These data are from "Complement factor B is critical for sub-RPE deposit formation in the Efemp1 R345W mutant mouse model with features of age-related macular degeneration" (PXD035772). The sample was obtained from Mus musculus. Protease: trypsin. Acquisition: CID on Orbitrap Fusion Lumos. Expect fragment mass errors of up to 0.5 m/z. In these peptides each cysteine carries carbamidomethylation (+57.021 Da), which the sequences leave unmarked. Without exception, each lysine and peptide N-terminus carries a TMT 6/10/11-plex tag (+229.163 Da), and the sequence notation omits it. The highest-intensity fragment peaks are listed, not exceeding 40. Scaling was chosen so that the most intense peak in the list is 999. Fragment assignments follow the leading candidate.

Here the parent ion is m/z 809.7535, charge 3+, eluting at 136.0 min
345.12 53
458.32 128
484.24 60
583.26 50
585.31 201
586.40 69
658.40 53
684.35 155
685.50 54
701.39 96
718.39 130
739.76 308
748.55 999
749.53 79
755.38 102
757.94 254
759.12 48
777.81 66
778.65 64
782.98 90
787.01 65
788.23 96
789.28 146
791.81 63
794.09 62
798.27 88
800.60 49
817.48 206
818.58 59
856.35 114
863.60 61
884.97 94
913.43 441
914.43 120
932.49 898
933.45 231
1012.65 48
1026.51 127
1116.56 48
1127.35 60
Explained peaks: 748.55: y15++ | 932.49: b6+ | 913.43: y9+ | 757.94: b12++ | 933.45: b6+ iso1 | 817.48: b5+ | 585.31: y5+ | 684.35: y6+ | 718.39: b4+ | 458.32: b2+ | 1026.51: y10+ | 856.35: y8+ | 755.38: y7+ | 701.39: b11++ | 586.40: y5+ iso1 | 863.60: b15-H2O++ | 484.24: y4+ | 1127.35: b20++ | 818.58: b5+ iso1 | 685.50: y6+ iso1 | 345.12: b1+ | 1116.56: b8+
Candidates:
1. DIPYVDPSGNNLGTAVTTAHR	high, 99%
Molecular formula: C102[13C]4H168N29[15N]O35
Error: -0.3 ppm
Cleavages seen: 14 of 20
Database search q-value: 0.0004
Protein match: Collagen alpha-1(VII) chain (Col7a1, Q63870)
Organism: Mus musculus